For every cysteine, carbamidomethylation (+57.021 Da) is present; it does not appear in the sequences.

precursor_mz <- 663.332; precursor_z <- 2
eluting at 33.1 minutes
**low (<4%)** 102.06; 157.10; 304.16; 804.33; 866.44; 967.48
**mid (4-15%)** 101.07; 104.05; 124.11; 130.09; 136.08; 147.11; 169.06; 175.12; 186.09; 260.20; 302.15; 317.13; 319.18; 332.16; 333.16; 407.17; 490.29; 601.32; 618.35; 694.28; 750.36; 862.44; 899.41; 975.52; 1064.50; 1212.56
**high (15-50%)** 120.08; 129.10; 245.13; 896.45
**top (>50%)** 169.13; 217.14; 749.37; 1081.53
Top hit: LMGQFMQTEIK
Certainty: 0.99
Modified residues: none; Formula: C58H96N14O17S2; Calculated mass: 1324.6519 Da; Share of listed intensity explained: 62%; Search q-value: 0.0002; From protein: peptidylprolyl isomerase (BN1205_099250, B6K996); Precursor neutral mass: 1324.649 Da; Residues whose order the peaks leave open: F5-M6, T8-E9
Peak labels:
  217.14 a2
  1081.53 y9
  896.45 y7
  245.13 b2
  120.08 imm(F)
  129.10 y1-H2O
  147.11 y1
  490.29 y4
  618.35 y5
  101.07 imm(Q)
  186.09 int(GQ)
  260.20 y2
  104.05 imm(M)
  1212.56 y10
  317.13 int(MGQ)
  1064.50 y9-NH3
  130.09 y1-NH3
  333.16 int(GQF)
  302.15 b3
  407.17 int(QFM)
  601.32 y5-NH3
  102.06 imm(E)

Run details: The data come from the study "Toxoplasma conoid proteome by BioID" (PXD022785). organism=Toxoplasma gondii RH. Recorded for this sample: strain: RH Δku80 TATi; material: tachyzoites; treatment: biotin; dose: 150 µM; time: 24 h; medium: ED1 medium in human foreskin fibroblasts; extract: streptavidin pulldown. Proteolysis was carried out with trypsin. What were the spectra measured on? Q Exactive.